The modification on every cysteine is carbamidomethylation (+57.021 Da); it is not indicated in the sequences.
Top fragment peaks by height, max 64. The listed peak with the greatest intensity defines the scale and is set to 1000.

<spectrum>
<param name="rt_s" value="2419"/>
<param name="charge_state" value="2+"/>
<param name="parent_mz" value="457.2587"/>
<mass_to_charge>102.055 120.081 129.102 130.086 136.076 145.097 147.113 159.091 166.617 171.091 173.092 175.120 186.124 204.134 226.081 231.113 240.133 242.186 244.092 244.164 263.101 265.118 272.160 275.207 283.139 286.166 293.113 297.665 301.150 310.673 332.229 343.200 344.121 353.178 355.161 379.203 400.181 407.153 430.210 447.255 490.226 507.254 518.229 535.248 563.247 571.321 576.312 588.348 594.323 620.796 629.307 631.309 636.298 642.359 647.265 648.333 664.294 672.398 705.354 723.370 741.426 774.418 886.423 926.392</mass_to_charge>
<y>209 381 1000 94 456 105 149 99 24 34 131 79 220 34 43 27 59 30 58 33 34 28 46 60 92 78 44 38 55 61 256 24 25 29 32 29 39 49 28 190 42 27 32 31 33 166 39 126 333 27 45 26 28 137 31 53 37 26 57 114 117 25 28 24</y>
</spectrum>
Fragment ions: 147.113 y1 +K | 204.134 y2 +G | 571.321 y6 | 286.166 y6^2+ | 642.359 y7 +A | 741.426 y8 +V | 173.092 b2 +AT | 272.160 b3 +V | 343.200 b4 +A | 129.102 y1-H2O | 130.086 y1-NH3 | 186.124 y2-H2O | 145.097 a2 | 244.164 a3
Shortlist:
1) ATVAPQAAGK (0.40)
2) AVTAPQAAGK (0.35)
These differ by one swap of neighbours.

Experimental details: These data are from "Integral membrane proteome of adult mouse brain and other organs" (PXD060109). Organism: Mus musculus. The sample: genotype: wild type; material: kidney; extract: integral membrane fraction (carbonate-extracted); time: adult. Protein cleavage by trypsin.